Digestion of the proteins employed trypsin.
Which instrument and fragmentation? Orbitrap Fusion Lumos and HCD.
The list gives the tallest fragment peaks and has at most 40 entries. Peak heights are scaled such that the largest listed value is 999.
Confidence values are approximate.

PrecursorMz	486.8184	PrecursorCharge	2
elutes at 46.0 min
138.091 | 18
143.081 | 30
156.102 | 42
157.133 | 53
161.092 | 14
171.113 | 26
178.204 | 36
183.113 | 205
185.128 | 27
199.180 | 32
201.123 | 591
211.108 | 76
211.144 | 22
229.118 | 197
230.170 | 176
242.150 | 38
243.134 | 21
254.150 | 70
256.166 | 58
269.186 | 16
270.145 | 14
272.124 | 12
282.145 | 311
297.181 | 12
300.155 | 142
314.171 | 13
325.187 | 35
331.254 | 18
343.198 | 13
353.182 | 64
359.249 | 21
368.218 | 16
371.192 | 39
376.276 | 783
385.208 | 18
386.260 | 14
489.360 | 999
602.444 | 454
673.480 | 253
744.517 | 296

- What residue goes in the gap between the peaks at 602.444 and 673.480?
  The distance between the peaks is 71.036, which fits the residue mass of alanine (A), 71.037.

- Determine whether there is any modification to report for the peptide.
  Yes (a TMT 6/10/11-plex tag on K7).

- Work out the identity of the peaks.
  143.081 is int AA | 157.133 is int AL-28 | 171.113 is int VA | 185.128 is int AL | 201.123 is a2 | 211.108 is b2-18 | 229.118 is b2 | 230.170 is intact tag | 242.150 is int VAA | 256.166 is int AAL | 282.145 is b3-18 | 300.155 is b3 | 343.198 is a4 | 353.182 is b4-18 | 359.249 is y1-17 | 371.192 is b4 | 376.276 is y1 | 489.360 is y2 | 602.444 is y3 | 673.480 is y4 | 744.517 is y5

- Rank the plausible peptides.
  EVAALLK[+229.1629]
Estimated probability: 98%

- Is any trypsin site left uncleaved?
  Missed sites: 0.